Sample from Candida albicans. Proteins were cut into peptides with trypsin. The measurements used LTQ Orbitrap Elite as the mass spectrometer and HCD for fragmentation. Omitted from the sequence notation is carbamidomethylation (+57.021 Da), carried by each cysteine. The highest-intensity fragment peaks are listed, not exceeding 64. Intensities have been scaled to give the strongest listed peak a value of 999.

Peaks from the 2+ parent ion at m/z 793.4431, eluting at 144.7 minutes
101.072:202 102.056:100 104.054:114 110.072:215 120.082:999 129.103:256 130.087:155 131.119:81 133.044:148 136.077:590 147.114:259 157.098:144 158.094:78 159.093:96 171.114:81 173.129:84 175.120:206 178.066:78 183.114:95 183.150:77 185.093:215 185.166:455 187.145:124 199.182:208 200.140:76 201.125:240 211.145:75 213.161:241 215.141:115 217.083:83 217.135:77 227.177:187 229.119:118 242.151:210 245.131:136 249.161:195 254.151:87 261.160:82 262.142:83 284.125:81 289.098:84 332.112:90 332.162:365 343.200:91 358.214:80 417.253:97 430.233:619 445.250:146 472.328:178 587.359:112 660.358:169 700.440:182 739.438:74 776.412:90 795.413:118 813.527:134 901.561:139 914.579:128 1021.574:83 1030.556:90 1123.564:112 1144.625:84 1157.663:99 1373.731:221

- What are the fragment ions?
  y1 (175.120), y4 (472.328), y5 (587.359), y6 (700.440), y7 (813.527), y8 (914.579), y10 (1157.663), y12 (1373.731), b2 (213.161), y1-NH3 (158.094), a2 (185.166), imm Q (101.072)

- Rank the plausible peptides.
  1. LVTDDQTLLDILAR (90%)

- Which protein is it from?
  HECT-type E3 ubiquitin transferase (TOM1, A0A1D8PGT3), residues 2613 to 2626.

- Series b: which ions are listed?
  b2.

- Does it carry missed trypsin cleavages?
  Count: 0.